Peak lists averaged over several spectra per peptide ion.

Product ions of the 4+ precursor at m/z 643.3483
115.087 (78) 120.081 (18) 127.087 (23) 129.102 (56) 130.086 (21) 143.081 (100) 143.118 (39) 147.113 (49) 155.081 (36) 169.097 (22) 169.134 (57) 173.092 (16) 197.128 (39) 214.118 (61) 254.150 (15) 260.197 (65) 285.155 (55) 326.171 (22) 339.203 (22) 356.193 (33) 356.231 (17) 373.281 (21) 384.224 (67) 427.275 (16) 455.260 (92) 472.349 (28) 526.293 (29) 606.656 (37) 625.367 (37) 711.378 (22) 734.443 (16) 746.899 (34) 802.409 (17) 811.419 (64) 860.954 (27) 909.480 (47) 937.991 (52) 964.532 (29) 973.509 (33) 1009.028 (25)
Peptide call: AAAAVAVAAGPVEAAEEKTEFDVILK, confident
Theoretical neutral mass: 2569.3639 Da; Matched intensity: 88%; Protein match: Large ribosomal subunit protein bL12 (rplL, P0A7K2); Protein positions: 35-60; Order not fixed by the main ion series: A15-K18, T19-E20, F21-D22
Fragment assignments: 143.081 is b2; 455.260 is b6; 115.087 is a2; 384.224 is b5; 260.197 is y2; 811.419 is y14++; 214.118 is b3; 169.134 is int(PV-CO); 129.102 is y1-H2O; 285.155 is b4; 937.991 is y17++; 147.113 is y1; 909.480 is y16++; 197.128 is int(PV); 625.367 is b8; 606.656 is y16+++; 155.081 is int(GP); 746.899 is y13++; 973.509 is y18++; 964.532 is y8; 472.349 is y4; 860.954 is y15++; 1009.028 is y19++; 127.087 is int(GP-CO); 711.378 is y12++; 326.171 is int(PVE); 130.086 is y1-NH3; 373.281 is y3; 120.081 is Imm-F; 802.409 is y14-H2O++; 356.231 is a5; 734.443 is y6; 254.150 is int(GPV)

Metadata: The sample was sourced from Escherichia coli. The method of fragmentation was HCD.